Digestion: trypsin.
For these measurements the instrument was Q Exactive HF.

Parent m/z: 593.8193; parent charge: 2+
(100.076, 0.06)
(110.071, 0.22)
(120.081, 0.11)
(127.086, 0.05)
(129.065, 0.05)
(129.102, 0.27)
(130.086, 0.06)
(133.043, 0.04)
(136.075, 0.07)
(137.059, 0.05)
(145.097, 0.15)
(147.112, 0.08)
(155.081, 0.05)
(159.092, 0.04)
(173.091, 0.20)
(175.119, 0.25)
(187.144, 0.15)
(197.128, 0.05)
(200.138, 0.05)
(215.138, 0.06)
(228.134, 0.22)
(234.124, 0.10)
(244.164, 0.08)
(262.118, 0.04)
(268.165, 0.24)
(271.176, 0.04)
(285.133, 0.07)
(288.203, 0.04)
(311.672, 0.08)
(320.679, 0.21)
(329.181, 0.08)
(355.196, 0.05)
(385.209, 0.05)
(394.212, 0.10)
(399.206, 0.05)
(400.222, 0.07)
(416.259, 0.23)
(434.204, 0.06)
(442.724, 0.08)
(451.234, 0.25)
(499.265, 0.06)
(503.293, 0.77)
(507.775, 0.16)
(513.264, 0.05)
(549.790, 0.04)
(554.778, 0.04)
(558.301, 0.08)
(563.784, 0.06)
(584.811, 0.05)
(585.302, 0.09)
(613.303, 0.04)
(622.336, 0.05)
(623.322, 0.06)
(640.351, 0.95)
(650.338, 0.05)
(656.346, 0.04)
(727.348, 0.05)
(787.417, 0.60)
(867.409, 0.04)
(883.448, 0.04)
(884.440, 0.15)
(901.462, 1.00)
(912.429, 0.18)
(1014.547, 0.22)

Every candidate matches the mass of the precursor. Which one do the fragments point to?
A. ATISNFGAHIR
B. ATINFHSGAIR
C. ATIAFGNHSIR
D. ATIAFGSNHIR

B: ATINFHSGAIR.

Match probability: 99%
Matched peaks: imm(H) = 110.07 | imm(F) = 120.08 | int GA = 129.07 | a2 = 145.10 | b2-H2O = 155.08 | b2 = 173.09 | y1 = 175.12 | int TI-CO = 187.14 | int TI-H2O = 197.13 | int IN-CO = 200.14 | int TI = 215.14 | int IN = 228.13 | int NF-CO = 234.12 | int NF = 262.12 | b3-H2O = 268.17 | y2-NH3 = 271.18 | int FH = 285.13 | y2 = 288.20 | y6-H2O++ = 311.67 | y6++ = 320.68 | int TIN = 329.18 | y7-H2O++ = 385.21 | y7++ = 394.21 | b4 = 400.22 | y4 = 416.26 | y8-NH3++ = 442.72 | y8++ = 451.23 | y9-NH3++ = 499.27 | y5 = 503.29 | y9++ = 507.78 | y10-NH3++ = 549.79 | y10++ = 558.30 | prec-H2O++ = 584.81 | prec-NH3++ = 585.30 | y6-H2O = 622.34 | y6-NH3 = 623.32 | y6 = 640.35 | y7 = 787.42 | y8-H2O = 883.45 | y8-NH3 = 884.44 | y8 = 901.46 | y9 = 1014.55